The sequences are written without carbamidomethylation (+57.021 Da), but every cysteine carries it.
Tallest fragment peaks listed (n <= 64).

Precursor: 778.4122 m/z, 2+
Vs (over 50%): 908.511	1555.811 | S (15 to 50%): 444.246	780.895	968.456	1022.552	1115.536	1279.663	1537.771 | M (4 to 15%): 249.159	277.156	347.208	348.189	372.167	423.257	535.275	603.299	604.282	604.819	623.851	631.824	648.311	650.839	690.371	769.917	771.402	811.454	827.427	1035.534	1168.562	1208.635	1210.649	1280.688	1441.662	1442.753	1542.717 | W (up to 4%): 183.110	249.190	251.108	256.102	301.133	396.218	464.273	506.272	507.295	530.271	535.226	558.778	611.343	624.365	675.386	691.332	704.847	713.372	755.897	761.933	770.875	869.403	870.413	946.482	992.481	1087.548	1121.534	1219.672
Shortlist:
* LYAWNPK[+72.0211]STYIK 75%
Neutral mass: 1554.810 Da
Peak identities:
- parent, 1555.811
- y7, 908.511
- y8, 1022.552
- y10, 1279.663
- b9-H2O, 1115.536
- b5, 648.311
- y9, 1208.635
- b3, 348.189
- y10-NH3²⁺, 631.824
- y9²⁺, 604.819
- y3, 423.257
- y6, 811.454
- internal AWN, 372.167
- a2, 249.159
- b2, 277.156
- y11, 1442.753
- internal YAWN, 535.226
- y5, 611.343
- b9-NH3²⁺, 558.778

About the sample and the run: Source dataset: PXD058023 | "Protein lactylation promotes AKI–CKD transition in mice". The biological source of the sample is Mus musculus. Enzyme: trypsin. Acquired on timsTOF Pro. These are deconvoluted peaks, so an ion of higher charge, the precursor included, can appear at its 1+ m/z.